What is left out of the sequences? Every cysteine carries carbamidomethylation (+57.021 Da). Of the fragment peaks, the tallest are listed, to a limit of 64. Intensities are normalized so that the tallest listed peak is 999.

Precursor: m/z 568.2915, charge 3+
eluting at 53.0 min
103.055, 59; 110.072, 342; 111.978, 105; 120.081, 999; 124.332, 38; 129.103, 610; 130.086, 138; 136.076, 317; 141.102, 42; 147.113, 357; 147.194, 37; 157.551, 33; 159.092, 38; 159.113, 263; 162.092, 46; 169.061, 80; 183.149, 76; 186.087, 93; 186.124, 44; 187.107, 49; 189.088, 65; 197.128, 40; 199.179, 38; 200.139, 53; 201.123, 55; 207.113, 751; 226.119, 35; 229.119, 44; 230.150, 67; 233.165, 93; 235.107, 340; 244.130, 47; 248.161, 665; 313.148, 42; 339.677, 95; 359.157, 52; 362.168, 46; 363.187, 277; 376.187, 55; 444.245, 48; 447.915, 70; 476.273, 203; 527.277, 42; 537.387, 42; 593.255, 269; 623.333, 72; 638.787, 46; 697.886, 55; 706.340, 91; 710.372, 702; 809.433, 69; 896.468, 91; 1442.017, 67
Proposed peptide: SFKDDITSVSFLDTK
Assignment confidence: 99%
Competing matches: -
Molecular formula: C76H119N17O27 | Calculated mass: 1701.8461 Da | Precursor mass error: +3.8 ppm | Explained intensity: 75% | Cleavages seen: 11 of 14 | Protein: Binding-protein-dependent transport system innermembrane protein (TPE_2453, S5ZQI5) | Position in protein: 199-213 | Order taken from the database: S1-F2, K3-D5
Assigned peaks:
103.055, 59 = ?; 110.072, 342 = ?; 111.978, 105 = ?; 120.081, 999 = Imm-F; 124.332, 38 = ?; 129.103, 610 = y1-H2O; 130.086, 138 = y1-NH3; 136.076, 317 = ?; 141.102, 42 = ?; 147.113, 357 = y1; 147.194, 37 = ?; 157.551, 33 = ?; 159.092, 38 = ?; 159.113, 263 = internal SV-CO; 162.092, 46 = ?; 169.061, 80 = ?; 183.149, 76 = ?; 186.087, 93 = ?; 186.124, 44 = ?; 187.107, 49 = internal SV; 189.088, 65 = internal TS; 197.128, 40 = ?; 199.179, 38 = ?; 200.139, 53 = ?; 201.123, 55 = internal DI-CO; 207.113, 751 = a2; 226.119, 35 = ?; 229.119, 44 = internal DI; 230.150, 67 = y2-H2O; 233.165, 93 = ?; 235.107, 340 = b2; 244.130, 47 = internal KD; 248.161, 665 = y2; 313.148, 42 = ?; 339.677, 95 = ?; 359.157, 52 = internal KDD; 362.168, 46 = ?; 363.187, 277 = y3; 376.187, 55 = internal FLD; 444.245, 48 = ?; 447.915, 70 = ?; 476.273, 203 = y4; 527.277, 42 = ?; 537.387, 42 = ?; 593.255, 269 = b5; 623.333, 72 = y5; 638.787, 46 = ?; 697.886, 55 = ?; 706.340, 91 = b6; 710.372, 702 = y6; 809.433, 69 = y7; 896.468, 91 = y8; 1442.017, 67 = ?

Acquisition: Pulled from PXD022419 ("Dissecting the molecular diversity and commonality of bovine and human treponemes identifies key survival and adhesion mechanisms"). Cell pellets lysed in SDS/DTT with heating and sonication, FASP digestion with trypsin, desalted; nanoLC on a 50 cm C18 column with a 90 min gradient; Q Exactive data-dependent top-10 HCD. The sample: organism: Treponema pedis; material: cell pellet. The digesting enzyme was trypsin. Recorded on Q Exactive.